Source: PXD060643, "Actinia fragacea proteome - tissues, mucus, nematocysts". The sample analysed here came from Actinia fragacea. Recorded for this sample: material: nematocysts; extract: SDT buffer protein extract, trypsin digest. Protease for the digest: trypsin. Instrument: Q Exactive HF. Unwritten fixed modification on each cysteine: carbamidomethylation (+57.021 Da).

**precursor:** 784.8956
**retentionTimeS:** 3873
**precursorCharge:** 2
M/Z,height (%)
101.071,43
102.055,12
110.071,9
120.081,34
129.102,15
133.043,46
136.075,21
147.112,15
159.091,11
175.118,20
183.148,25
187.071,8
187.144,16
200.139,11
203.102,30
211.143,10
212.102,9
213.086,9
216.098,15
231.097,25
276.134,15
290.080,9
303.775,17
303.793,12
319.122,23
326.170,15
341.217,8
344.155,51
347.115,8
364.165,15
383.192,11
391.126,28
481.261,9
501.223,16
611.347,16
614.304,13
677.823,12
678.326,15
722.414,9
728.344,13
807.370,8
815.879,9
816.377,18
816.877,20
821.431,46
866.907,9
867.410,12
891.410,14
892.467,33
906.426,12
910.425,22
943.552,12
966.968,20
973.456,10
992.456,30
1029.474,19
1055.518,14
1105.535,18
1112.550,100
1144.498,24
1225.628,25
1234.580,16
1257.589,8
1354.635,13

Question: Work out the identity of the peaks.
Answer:
y9: 1112.550
b3: 344.155
y6: 821.431
immonium Q: 101.071
y7: 892.467
y10: 1225.628
immonium Y: 136.075
y1: 175.118
b2: 216.098
y8: 1055.518
immonium W: 159.091

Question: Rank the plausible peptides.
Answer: TNQIGYAPSIWYR [confident]
Apparently also in the isolation window: TECWGSPNGQEITYNLHGCK, 3+, precursor 784.34. Ions: y1 147.112, b2 231.097, y3 364.165, b3 391.126, y4 501.223, y5 614.304, y6 728.344, y7 891.410, y8 992.456, y10 1234.580